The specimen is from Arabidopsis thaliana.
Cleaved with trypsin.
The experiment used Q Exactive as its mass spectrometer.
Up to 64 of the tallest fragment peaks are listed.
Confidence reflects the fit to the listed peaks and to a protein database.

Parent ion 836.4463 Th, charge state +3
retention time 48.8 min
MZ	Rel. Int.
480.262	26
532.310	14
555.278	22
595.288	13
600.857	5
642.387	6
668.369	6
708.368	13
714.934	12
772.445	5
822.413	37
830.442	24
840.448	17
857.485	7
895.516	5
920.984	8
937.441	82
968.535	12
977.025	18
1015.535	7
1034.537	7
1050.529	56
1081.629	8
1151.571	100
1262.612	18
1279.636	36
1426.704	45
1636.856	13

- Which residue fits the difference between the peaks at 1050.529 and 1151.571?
  Peak-to-peak difference 101.042; matches threonine (T), residue mass 101.048.

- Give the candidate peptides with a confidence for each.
  (-17.03)-QSLKDLTAKLFQTIDNLDYAAR, 99%

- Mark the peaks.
  y10 = 1151.571 | y8 = 937.441 | y9 = 1050.529 | y12 = 1426.704 | y7 = 822.413 | y11 = 1279.636 | y4 = 480.262 | parent-H2O+++ = 830.442 | b5 = 555.278 | y17++ = 977.025 | y11-NH3 = 1262.612 | b8 = 840.448 | b10-H2O++ = 532.310 | y6 = 708.368 | y5 = 595.288 | b9 = 968.535 | b10 = 1081.629 | y18++ = 1034.537 | b6 = 668.369

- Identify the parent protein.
  Oxygen-evolving enhancer protein 3-2, chloroplastic (PSBQ2, Q41932), residues 183 to 204 (shared; other genes: 1).

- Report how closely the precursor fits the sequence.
  Expected m/z 836.4429; deviation +4.1 ppm.